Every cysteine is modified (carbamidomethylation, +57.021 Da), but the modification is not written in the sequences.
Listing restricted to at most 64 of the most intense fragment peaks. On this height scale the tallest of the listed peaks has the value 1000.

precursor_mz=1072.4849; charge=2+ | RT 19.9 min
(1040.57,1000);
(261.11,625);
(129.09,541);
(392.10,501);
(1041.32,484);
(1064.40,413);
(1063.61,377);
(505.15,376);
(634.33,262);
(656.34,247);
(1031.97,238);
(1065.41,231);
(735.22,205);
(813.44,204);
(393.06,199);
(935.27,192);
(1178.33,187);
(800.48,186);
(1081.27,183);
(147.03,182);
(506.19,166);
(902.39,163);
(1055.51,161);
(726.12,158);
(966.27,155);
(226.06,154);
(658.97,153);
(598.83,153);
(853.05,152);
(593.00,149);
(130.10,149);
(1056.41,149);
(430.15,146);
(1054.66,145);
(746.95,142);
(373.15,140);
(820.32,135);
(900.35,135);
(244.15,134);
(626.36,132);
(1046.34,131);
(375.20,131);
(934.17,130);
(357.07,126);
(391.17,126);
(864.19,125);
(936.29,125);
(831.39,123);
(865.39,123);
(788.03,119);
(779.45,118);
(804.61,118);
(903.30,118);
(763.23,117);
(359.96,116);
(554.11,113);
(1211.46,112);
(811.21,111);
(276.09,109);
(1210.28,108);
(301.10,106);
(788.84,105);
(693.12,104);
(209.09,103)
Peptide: KFDM(ox)NSNIDQAETEIMNK [99%]
Formula: C88H142N24O34S2
Precursor error: -0.4 ppm
Precursor neutral mass: 2142.955 Da
Peak identities: y1-H2O = 129.09, y1 = 147.03, y2 = 261.11, b2 = 276.09, b3-H2O = 373.15, b3 = 391.17, y3 = 392.10, y4 = 505.15, y4 isotope = 506.19, y5 = 634.33, y6 = 735.22, y13++ or b13-H2O++ = 746.95, b7 = 853.05, y7 = 864.19, y8 = 935.27, y8 isotope = 936.29, b8 = 966.27, y9-NH3 = 1046.34, prec-H2O++ = 1063.61, b9 = 1081.27, y10 = 1178.33

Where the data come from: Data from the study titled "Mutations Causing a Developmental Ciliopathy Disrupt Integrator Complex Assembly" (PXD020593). The study covers Drosophila melanogaster and Homo sapiens. Sample conditions: strain: S2. Digestion protease: trypsin. Spectra were acquired on Orbitrap Fusion. The fragment scans are low resolution (about ±0.5 m/z).